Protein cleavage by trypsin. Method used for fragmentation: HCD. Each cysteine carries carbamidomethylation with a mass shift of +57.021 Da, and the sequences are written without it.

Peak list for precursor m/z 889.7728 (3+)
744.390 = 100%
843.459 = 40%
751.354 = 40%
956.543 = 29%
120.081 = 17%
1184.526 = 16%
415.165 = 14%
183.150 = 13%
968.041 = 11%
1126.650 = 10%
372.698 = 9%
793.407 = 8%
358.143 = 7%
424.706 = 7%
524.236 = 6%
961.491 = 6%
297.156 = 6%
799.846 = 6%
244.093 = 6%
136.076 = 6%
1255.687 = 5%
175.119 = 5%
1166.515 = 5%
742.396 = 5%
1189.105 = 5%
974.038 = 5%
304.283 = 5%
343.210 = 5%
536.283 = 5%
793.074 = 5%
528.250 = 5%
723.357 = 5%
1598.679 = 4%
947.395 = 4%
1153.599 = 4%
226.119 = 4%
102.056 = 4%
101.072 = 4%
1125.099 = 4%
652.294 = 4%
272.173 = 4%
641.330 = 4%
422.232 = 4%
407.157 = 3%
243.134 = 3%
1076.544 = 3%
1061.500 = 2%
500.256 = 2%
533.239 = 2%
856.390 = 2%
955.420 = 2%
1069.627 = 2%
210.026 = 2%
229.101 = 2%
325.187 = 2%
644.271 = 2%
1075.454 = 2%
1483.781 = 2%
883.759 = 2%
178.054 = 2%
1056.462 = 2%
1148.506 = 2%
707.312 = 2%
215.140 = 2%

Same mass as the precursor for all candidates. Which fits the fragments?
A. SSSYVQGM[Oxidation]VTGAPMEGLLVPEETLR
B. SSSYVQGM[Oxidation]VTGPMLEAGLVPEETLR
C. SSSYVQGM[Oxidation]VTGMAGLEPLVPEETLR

It is A, SSSYVQGM[Oxidation]VTGAPMEGLLVPEETLR.

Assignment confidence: 0.99
Peak assignments: 175.119: y(1), 744.390: y(6), 372.698: y(6) 2+, 843.459: y(7), 422.232: y(7) 2+, 956.543: y(8), 1069.627: y(9), 1126.650: y(10), 1255.687: y(11), 1483.781: y(13), 742.396: y(13) 2+, 524.236: b(5), 652.294: b(6), 955.420: b(9), 1056.462: b(10), 1184.526: b(12), 1598.679: b(16), 244.093: b(3)-H2O, 407.157: b(4)-H2O, 1166.515: b(12)-H2O, 215.140: internal TL, 226.119: internal GAP, 229.101: internal PM, 358.143: internal PME, 415.165: internal PMEG, 528.250: internal PMEGL, 641.330: internal PMEGLL, 101.072: Q immonium, 102.056: E immonium, 136.076: Y immonium